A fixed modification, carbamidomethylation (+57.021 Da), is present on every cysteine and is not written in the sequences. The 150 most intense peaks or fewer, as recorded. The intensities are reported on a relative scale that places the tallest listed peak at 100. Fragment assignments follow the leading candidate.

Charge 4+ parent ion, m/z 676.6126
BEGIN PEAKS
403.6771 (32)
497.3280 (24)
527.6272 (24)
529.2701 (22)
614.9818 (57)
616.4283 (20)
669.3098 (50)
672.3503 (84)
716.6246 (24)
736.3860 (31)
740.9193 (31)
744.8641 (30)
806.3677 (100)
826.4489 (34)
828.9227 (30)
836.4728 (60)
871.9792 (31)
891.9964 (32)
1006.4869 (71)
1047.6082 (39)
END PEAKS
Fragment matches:
* 806.3677 = y_7
* 672.3503 = precursor-NH3++++
* 1006.4869 = y_9
* 669.3098 = y_6
* 1047.6082 = b_10
* 403.6771 = y_7++
* 736.3860 = y_22+++
* 740.9193 = b_15-NH3++
* 744.8641 = y_14++
* 828.9227 = y_16++
* 497.3280 = b_4
Sequences that fit:
1) QVIRPGNGPKPAPGQTVTVHCTGFGK | 60%

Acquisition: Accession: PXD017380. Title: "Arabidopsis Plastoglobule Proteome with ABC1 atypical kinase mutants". This sample is of Arabidopsis thaliana origin. Conditions of this sample: strain: Col-0; time: 2.5 weeks growth; medium: soil, 16 hour photoperiod. Proteolytic enzyme: trypsin. Tandem mass spectra were obtained on Q Exactive.